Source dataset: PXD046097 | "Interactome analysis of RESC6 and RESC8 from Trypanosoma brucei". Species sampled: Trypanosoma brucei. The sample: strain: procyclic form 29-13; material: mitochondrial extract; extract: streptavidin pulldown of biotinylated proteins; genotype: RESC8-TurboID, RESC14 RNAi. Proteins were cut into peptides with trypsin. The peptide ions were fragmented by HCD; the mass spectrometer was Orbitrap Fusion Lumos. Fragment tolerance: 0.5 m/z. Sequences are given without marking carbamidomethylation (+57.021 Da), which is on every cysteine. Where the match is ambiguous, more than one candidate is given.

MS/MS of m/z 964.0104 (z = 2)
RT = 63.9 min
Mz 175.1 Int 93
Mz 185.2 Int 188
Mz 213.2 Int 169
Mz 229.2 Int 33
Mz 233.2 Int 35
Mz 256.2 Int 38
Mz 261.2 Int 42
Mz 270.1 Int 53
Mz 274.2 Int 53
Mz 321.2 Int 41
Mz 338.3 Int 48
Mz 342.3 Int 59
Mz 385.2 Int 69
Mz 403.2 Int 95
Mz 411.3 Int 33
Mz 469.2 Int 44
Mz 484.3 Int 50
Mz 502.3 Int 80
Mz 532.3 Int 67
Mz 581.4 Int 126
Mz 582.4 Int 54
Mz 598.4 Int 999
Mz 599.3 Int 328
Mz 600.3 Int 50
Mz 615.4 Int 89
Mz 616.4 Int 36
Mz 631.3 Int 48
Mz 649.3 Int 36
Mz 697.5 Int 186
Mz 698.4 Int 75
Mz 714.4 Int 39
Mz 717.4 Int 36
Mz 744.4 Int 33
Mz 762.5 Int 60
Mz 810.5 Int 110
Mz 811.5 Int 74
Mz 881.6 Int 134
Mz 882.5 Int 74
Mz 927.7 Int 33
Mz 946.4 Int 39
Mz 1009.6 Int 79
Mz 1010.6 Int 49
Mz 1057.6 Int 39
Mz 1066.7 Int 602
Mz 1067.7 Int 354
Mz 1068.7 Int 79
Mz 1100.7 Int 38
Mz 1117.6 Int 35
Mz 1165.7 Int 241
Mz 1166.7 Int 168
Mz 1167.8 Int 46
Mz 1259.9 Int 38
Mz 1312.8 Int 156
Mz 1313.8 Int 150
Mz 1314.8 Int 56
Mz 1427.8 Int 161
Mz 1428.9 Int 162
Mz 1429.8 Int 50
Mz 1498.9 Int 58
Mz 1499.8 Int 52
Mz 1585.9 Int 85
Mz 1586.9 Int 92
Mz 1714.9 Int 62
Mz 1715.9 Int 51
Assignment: LVESADFVGQALVPYYR - 0.99
PTMs: none; Molecular formula: C90H135N21O26; Error: +9.1 ppm; Explained intensity: 83%; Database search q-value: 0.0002; Protein: Uncharacterized protein (Tb09.211.1470, Q38E08); Residues: 231-247; Stretches of unproven order: L1-V2, P14-Y15
Interpreted peaks:
Mz 175.1 Int 93 "y1"
Mz 185.2 Int 188 "a2"
Mz 213.2 Int 169 "b2"
Mz 229.2 Int 33 "unassigned"
Mz 233.2 Int 35 "unassigned"
Mz 256.2 Int 38 "unassigned"
Mz 261.2 Int 42 "unassigned"
Mz 270.1 Int 53 "unassigned"
Mz 274.2 Int 53 "unassigned"
Mz 321.2 Int 41 "y2-NH3"
Mz 338.3 Int 48 "y2"
Mz 342.3 Int 59 "b3"
Mz 385.2 Int 69 "unassigned"
Mz 403.2 Int 95 "unassigned"
Mz 411.3 Int 33 "b4-H2O"
Mz 469.2 Int 44 "unassigned"
Mz 484.3 Int 50 "y3-NH3"
Mz 502.3 Int 80 "unassigned"
Mz 532.3 Int 67 "unassigned"
Mz 581.4 Int 126 "y4-NH3"
Mz 582.4 Int 54 "y4-NH3 isotope"
Mz 598.4 Int 999 "y4"
Mz 599.3 Int 328 "y4 isotope"
Mz 600.3 Int 50 "unassigned"
Mz 615.4 Int 89 "b6"
Mz 616.4 Int 36 "b6 isotope"
Mz 631.3 Int 48 "unassigned"
Mz 649.3 Int 36 "unassigned"
Mz 697.5 Int 186 "y5"
Mz 698.4 Int 75 "y5 isotope"
Mz 714.4 Int 39 "y12++"
Mz 717.4 Int 36 "unassigned"
Mz 744.4 Int 33 "b7-H2O"
Mz 762.5 Int 60 "b7"
Mz 810.5 Int 110 "y6"
Mz 811.5 Int 74 "y6 isotope"
Mz 881.6 Int 134 "y7"
Mz 882.5 Int 74 "y7 isotope"
Mz 927.7 Int 33 "unassigned"
Mz 946.4 Int 39 "unassigned"
Mz 1009.6 Int 79 "y8"
Mz 1010.6 Int 49 "y8 isotope"
Mz 1057.6 Int 39 "unassigned"
Mz 1066.7 Int 602 "y9"
Mz 1067.7 Int 354 "y9 isotope"
Mz 1068.7 Int 79 "unassigned"
Mz 1100.7 Int 38 "b11-NH3"
Mz 1117.6 Int 35 "b11"
Mz 1165.7 Int 241 "y10"
Mz 1166.7 Int 168 "y10 isotope"
Mz 1167.8 Int 46 "unassigned"
Mz 1259.9 Int 38 "unassigned"
Mz 1312.8 Int 156 "y11"
Mz 1313.8 Int 150 "y11 isotope"
Mz 1314.8 Int 56 "unassigned"
Mz 1427.8 Int 161 "y12"
Mz 1428.9 Int 162 "y12 isotope"
Mz 1429.8 Int 50 "unassigned"
Mz 1498.9 Int 58 "y13"
Mz 1499.8 Int 52 "y13 isotope"
Mz 1585.9 Int 85 "y14"
Mz 1586.9 Int 92 "y14 isotope"
Mz 1714.9 Int 62 "y15"
Mz 1715.9 Int 51 "y15 isotope"